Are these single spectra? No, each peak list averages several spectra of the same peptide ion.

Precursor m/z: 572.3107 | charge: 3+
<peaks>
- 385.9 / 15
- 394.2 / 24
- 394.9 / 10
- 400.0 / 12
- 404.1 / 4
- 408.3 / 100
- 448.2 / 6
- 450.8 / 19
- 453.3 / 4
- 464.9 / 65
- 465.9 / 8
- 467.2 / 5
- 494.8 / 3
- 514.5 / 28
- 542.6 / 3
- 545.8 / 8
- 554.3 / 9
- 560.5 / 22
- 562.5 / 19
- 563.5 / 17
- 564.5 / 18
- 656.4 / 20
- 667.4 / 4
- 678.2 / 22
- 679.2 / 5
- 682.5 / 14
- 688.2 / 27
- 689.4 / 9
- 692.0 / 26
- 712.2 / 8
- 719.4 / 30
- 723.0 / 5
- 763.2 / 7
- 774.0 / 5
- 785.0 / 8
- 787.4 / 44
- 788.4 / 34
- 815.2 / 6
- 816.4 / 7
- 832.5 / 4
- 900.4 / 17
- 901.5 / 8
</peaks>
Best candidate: NRPFYHIVVANAWK
P(correct): 99%
Could also be: none close
Modified residues: none
Taxon: Schizosaccharomyces pombe
Fragment assignments:
404.1 → y3
688.2 → y6
787.4 → y7
394.2 → y7++
900.4 → y8
450.8 → y8++
723.0 → y12++
678.2 → b5
815.2 → b6
408.3 → b6++
464.9 → b7++
514.5 → b8++
400.0 → b10+++
656.4 → b11++
692.0 → b12++
785.0 → b13++
679.2 → b5 iso1
901.5 → y8 iso1

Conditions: This sample is of Schizosaccharomyces pombe origin. The spectra were recorded with CID fragmentation. Fragment tolerance: 0.5 m/z.